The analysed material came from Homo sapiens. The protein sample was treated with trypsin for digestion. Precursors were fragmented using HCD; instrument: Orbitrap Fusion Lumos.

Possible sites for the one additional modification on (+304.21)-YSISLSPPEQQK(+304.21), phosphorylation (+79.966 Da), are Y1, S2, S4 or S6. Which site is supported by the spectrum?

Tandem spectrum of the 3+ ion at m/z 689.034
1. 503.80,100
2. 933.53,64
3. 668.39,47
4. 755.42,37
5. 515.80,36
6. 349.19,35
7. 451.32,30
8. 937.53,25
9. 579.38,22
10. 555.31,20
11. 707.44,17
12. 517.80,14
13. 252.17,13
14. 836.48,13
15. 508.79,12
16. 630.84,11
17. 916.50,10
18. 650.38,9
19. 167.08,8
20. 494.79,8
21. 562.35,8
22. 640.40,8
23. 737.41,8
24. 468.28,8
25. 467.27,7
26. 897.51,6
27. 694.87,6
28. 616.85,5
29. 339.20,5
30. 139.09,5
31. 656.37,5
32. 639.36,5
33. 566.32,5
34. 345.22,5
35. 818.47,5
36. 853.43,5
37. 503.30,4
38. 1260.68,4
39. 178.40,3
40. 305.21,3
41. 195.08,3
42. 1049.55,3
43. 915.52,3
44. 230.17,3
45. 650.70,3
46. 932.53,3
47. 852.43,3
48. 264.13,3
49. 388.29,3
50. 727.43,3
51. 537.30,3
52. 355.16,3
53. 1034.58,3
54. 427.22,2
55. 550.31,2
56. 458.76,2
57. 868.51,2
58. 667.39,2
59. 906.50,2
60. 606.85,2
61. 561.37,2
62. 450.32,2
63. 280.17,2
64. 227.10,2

What is seen for b4 at 755.42 and b5 at 868.51 fits S6 and does not fit S4. Judged by b2 at 555.31, b3 at 668.39 and b4 at 755.42, the fit is to S6 and not to S2. The assignment to S6 agrees with b2 at 555.31, b3 at 668.39 and b4 at 755.42, while the assignment to Y1 does not. So it is S6: (+304.21)-YSISLS(+79.97)PPEQQK(+304.21).

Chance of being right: 99%
Interpreted peaks:
y5 933.53
b3 668.39
b4 755.42
y6++ 515.80
y1 451.32
b6-H3PO4 937.53
y2 579.38
b2 555.31
y3 707.44
y4 836.48
y5-NH3 916.50
b3-H2O 650.38
y2-NH3 562.35
a3 640.40
b4-H2O 737.41
b1 468.28
y5++ 467.27
p-H3PO4+++ 656.37
y4-H2O 818.47
b9-H3PO4 1260.68
tag ion 305.21
y5-H2O 915.52
a4 727.43
b2-H2O 537.30
internal-PEQ 355.16
b7-H3PO4 1034.58
y7-H3PO4++ 550.31
y5-NH3++ 458.76
b5 868.51
y8-H3PO4++ 606.85
y2-H2O 561.37
internal-PE 227.10